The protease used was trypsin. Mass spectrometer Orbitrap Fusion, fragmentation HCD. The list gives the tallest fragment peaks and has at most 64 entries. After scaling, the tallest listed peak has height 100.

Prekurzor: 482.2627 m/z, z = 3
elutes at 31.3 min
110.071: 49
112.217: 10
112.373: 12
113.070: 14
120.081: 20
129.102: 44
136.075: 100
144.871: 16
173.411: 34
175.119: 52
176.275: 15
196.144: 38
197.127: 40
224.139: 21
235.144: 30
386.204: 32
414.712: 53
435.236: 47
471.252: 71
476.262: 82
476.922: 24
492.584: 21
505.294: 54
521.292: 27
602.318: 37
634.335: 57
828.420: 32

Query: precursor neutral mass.
M = (m/z − 1.00728) × 3 = 1443.766 Da.

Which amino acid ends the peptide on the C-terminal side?
It is arginine (R).

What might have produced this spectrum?
1) QLYVLGHEAMKR, 99%

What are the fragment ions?
175.119 [y1]; 505.294 [y4]; 634.335 [y5]; 386.204 [y6 2+]; 828.420 [y7]; 414.712 [y7 2+]; 471.252 [y8 2+]; 602.318 [y10 2+]; 224.139 [b2-H2O]; 476.262 [parent-H2O 3+]; 110.071 [imm(H)]; 136.075 [imm(Y)]

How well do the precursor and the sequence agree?
That is an error of +0.4 ppm, since the calculated m/z is 482.2625.

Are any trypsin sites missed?
The enzyme failed to cut after K11, giving a count of 1.

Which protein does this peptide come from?
Ubiquitin-like modifier-activating enzyme 1 (UBA1, P22314), residues 58 to 69.

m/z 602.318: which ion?
m/z 602.318 corresponds to y10 2+, i.e. the last 10 residues (YVLGHEAMKR), charge 2+.